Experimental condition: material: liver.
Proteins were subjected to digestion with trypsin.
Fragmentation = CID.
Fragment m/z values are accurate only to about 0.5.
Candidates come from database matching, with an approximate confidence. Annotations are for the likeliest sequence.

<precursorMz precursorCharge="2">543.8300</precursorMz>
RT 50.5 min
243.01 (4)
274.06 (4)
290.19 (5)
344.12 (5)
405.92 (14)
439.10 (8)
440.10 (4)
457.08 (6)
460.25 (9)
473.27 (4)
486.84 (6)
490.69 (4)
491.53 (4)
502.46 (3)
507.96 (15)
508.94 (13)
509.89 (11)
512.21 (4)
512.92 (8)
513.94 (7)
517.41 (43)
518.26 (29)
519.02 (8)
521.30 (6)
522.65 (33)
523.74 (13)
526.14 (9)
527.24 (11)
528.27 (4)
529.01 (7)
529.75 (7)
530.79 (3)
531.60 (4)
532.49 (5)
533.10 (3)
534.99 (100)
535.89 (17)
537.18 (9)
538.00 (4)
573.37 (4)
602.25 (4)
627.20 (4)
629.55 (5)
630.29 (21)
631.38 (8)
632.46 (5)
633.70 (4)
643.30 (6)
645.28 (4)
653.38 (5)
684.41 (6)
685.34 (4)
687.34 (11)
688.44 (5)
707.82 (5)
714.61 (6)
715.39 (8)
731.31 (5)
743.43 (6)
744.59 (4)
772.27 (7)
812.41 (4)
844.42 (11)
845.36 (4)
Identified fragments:
ion	m/z
y4	460.25
y5 +I	573.37
y6 +G	630.29
y7 +I	743.43
y8 +T	844.42
b3 +[Carbamidomethyl]-ANT	344.12
b4 +I	457.08
b6 +GI	627.20
b4-H2O	439.10
p-H2O 2+	534.99
y6 iso1	631.38
y8 iso1	845.36
Likeliest peptide: [Carbamidomethyl]-ANTIGISLIK [70%] or something unlisted [30%]